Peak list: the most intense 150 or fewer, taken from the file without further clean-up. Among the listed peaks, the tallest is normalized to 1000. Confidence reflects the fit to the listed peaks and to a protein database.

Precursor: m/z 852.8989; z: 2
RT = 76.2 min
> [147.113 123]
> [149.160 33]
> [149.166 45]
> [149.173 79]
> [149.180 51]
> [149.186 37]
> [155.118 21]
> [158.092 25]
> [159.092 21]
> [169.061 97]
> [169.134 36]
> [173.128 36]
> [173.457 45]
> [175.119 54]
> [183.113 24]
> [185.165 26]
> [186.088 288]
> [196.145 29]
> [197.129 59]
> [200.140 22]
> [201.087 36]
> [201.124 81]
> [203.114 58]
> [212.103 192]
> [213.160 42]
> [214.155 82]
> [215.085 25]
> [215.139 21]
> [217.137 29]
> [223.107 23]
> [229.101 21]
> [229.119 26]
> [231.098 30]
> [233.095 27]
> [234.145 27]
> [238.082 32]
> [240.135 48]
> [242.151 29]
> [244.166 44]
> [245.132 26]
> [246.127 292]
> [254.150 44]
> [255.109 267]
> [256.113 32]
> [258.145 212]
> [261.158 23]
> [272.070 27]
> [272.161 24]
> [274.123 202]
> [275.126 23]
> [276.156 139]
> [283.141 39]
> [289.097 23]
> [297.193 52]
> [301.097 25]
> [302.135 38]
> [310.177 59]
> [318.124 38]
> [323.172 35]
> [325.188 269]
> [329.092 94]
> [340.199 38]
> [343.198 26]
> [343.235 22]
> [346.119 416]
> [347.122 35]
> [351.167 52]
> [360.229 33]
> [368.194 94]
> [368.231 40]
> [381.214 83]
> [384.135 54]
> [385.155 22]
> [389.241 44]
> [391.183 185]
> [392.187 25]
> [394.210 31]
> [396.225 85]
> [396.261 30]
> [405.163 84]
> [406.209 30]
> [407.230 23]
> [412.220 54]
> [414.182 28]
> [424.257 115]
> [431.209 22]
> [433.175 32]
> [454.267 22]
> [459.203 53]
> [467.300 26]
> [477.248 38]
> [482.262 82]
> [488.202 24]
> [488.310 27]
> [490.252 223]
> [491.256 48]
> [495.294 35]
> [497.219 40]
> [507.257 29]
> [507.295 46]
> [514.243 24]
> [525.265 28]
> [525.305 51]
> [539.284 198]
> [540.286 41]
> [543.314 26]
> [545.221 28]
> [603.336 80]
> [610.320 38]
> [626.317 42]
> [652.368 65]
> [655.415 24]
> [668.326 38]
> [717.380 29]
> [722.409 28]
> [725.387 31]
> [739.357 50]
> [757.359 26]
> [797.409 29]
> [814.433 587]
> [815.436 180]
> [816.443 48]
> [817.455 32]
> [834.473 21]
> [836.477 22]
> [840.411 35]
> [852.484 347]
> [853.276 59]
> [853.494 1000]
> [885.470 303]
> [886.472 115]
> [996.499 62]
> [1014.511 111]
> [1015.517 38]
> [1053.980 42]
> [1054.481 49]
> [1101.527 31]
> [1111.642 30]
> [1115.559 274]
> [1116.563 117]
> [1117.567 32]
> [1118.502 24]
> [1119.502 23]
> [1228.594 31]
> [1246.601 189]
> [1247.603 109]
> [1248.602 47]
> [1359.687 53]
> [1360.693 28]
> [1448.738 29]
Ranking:
* GQC(cam)LMTEAPNIVDEK 99%
Mods: carbamidomethylation on C3
Formula: C70H117N19O26S2
Backbone bonds with an ion: 13 of 14
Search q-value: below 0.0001
Taxon: Fusobacterium nucleatum
Observed mass: 1703.783 Da
Ion assignments: y7 (814.43) | b3 (346.12) | y8 (885.47) | internal C(cam)L-CO (246.13) | b2 (186.09) | y10 (1115.56) | internal PNI (325.19) | y4 (490.25) | y2-H2O (258.15) | internal C(cam)L (274.12) | internal PNIVD (539.28) | internal PN (212.10) | y11 (1246.60) | y3 (391.18) | y7 M+1 (815.44) | y2 (276.16) | y1 (147.11) | y10 M+1 (1116.56) | y8 M+1 (886.47) | internal PNIV (424.26) | y9 (1014.51) | y11 M+1 (1247.60) | b2-NH3 (169.06) | b3-NH3 (329.09) | internal APNI (396.23) | internal C(cam)LM (405.16) | y5 (603.34) | y9-H2O (996.50) | y12 (1359.69) | b4 (459.20) | y4 M+1 (491.26) | y7 M+2 (816.44) | y11 M+2 (1248.60) | internal IV (213.16) | internal PNIVD M+1 (540.29) | internal APN (283.14) | internal PNIVDE (668.33) | internal TEA (302.14) | y9 M+1 (1015.52) | a3 (318.12) | internal EA (201.09) | b3 M+1 (347.12) | internal MTEA (433.18) | y10 M+2 (1117.57) | y11-H2O (1228.59) | internal TE (231.10) | y6 (717.38) | internal LM-CO (217.14) | y7-NH3 (797.41) | y12 M+1 (1360.69) | internal MT (233.10) | internal LM (245.13) | internal IV-CO (185.17) | a2 (158.09) | internal MT-H2O (215.09) | y3 M+1 (392.19) | internal C(cam)L M+1 (275.13) | internal QC(cam) (289.10) | a4 (431.21)

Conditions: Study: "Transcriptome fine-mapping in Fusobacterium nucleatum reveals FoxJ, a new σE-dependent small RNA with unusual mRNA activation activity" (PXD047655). Organism of origin: Fusobacterium nucleatum subsp. nucleatum ATCC 23726. Sample conditions: strain: ATCC 23726; material: cells; genome: NZ_CP028109.1. The proteins had been digested by trypsin. Data were collected with HCD fragmentation on Orbitrap Fusion.